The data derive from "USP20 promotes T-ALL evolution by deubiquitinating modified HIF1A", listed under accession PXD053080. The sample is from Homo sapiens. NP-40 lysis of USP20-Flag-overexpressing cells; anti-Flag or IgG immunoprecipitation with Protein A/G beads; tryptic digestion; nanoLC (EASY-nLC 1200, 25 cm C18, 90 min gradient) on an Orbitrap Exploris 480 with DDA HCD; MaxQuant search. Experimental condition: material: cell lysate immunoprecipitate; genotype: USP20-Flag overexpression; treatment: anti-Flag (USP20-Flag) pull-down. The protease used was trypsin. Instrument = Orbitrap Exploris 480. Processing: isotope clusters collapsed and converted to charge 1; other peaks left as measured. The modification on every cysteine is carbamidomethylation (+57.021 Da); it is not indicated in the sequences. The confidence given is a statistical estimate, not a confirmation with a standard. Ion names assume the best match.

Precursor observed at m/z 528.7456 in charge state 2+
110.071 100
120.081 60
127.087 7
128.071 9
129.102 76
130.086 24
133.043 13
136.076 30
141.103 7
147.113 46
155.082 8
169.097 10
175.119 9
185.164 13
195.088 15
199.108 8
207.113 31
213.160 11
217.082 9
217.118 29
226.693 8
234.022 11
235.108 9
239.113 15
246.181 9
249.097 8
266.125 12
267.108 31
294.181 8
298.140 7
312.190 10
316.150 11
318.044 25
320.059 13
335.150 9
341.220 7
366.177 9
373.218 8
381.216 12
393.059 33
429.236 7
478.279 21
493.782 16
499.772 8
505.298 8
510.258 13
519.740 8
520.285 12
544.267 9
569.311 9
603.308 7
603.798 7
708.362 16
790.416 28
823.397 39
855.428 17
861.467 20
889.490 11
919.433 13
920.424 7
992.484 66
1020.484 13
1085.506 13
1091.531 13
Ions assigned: y1 (147.113), y2 (294.181), y3 (381.216), y4 (544.267), y7 (919.433), b2 (267.108), b3 (366.177), y1-H2O (129.102), y1-NH3 (130.086), y7-CH4SO (855.428), b2-H2O (249.097), a2 (239.113), prec-H2O^2 (519.740), Imm-H (110.071), Imm-F (120.081), Imm-Y (136.076)
Shortlist:
#1 HEVM(ox)YSFK	0.99
Modifications: oxidation on M4
Monoisotopic mass: 1055.4746 Da
Share of listed intensity explained: 40%
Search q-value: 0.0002
From protein: Ubiquitin carboxyl-terminal hydrolase 20 (USP20, Q9Y2K6)
Organism: Homo sapiens
Precursor neutral mass: 1055.477 Da
Residues the ladder does not order: none